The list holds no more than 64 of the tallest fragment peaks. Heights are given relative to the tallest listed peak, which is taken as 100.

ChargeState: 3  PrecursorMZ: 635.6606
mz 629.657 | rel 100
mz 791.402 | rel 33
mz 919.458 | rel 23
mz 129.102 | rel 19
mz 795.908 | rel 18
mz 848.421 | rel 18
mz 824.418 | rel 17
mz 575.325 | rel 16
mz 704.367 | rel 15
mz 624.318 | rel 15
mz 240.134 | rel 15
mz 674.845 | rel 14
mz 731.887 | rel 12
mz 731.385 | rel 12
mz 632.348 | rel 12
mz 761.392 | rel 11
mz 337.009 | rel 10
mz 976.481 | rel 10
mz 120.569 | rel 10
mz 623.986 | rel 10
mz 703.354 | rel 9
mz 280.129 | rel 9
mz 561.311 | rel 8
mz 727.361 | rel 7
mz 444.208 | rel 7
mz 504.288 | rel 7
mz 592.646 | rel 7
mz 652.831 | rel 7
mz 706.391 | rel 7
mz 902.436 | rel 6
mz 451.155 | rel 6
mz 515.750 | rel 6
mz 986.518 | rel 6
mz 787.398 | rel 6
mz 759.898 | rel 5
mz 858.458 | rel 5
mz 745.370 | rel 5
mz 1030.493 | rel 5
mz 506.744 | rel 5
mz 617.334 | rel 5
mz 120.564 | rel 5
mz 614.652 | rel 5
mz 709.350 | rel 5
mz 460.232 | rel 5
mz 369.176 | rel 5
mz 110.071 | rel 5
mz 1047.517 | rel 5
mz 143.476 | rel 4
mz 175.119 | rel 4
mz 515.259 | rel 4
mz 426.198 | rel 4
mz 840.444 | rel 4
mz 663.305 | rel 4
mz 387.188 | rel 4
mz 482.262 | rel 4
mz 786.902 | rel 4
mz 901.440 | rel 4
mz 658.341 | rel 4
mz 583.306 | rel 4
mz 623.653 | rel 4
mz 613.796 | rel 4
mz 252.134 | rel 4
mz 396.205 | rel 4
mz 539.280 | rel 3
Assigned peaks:
mz,ion
504.288,y4
575.325,y5
704.367,y6
791.402,y7
396.205,y7²⁺
919.458,y8
460.232,y8²⁺
1047.517,y9
624.318,y11²⁺
674.845,y12²⁺
731.385,y13²⁺
824.418,y14²⁺
592.646,y15³⁺
444.208,b3
658.341,b5
745.370,b6
858.458,b7
986.518,b8
129.102,y1-H2O
901.440,y8-H2O
902.436,y8-NH3
1030.493,y9-NH3
515.259,y9-H2O²⁺
515.750,y9-NH3²⁺
240.134,b2-H2O
120.569,b2-H2O²⁺
426.198,b3-H2O
539.280,b4-H2O
727.361,b6-H2O
840.444,b7-H2O
629.657,parent-H2O³⁺
731.887,y13²⁺ iso1
First choice: EKE(cam)LTSLQQSEASNRK (prob. 50%); else EK(cam)ELTSLQQSEASNRK (prob. 10%); else (cam)-EKELTSLQQSEASNRK (prob. 5%)
These differ only in where the modification sits.
Measured neutral mass: 1903.960 Da

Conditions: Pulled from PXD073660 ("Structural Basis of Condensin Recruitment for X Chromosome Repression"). The sample analysed here came from Caenorhabditis elegans. Sample details: treatment: BS3 cross-linking; dose: 0.5 mM BS3; extract: in-gel trypsin digest of cross-linked bands. For digestion, trypsin was used. MS/MS acquired on Orbitrap Ascend.